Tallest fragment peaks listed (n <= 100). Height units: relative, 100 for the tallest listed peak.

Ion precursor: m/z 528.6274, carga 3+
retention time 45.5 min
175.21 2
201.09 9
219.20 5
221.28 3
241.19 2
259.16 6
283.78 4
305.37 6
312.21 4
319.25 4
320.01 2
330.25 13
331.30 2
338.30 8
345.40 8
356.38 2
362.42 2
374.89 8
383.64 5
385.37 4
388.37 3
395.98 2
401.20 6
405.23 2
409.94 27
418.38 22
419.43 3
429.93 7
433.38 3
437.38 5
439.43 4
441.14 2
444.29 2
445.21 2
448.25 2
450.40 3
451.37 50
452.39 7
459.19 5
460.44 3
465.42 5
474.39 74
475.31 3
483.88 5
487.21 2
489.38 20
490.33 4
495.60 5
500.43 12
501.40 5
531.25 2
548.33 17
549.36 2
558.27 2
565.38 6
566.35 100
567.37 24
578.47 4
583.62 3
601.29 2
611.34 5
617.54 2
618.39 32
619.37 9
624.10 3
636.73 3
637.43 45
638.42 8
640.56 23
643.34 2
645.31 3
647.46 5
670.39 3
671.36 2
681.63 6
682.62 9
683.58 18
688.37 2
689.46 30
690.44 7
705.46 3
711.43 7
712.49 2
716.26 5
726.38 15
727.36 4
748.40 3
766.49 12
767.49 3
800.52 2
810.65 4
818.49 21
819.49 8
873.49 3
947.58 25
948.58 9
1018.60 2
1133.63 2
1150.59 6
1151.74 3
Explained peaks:
ion	m/z
y1 +K[iTRAQ8plex]	451.37
y2 +D	566.35
y3 +A	637.43
y4 +E	766.49
y5++ +E	448.25
y6++ +A	483.88
y7++ +E	548.33
b1 +[iTRAQ8plex]-L	418.38
b2 +A	489.38
b3 +E	618.39
b4 +A	689.46
b5 +E	818.49
b5++	409.94
b6 +E	947.58
b6++	474.39
b7 +A	1018.60
b8 +D	1133.63
y1-H2O	433.38
y4-H2O++	374.89
b1 isotope	419.43
y1 isotope	452.39
b2 isotope	490.33
y3 isotope	638.42
b4 isotope	690.44
y4 isotope	767.49
b5 isotope	819.49
b6 isotope	948.58
Possible sequences:
1. [iTRAQ8plex]-LAEAEEADK[iTRAQ8plex]: 0.99
Theoretical neutral mass: 1582.8664 Da; Precursor mass error: -3.8 ppm; Backbone bonds with an ion: 8 of 8; Protein: Transferrin receptor protein 1 (Tfrc, Q99376); Location: 101-109; Residues whose order the peaks leave open: none

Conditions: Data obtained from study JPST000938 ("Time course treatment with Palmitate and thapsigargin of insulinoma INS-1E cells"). The sample derives from Rattus rattus. Sample details: material: INS-1E insulinoma cells; strain: INS-1E. Digestion enzyme: trypsin. MS2 spectra: CID, acquired on LTQ Orbitrap Velos. Low-resolution MS/MS; allow 0.5 m/z on fragment masses.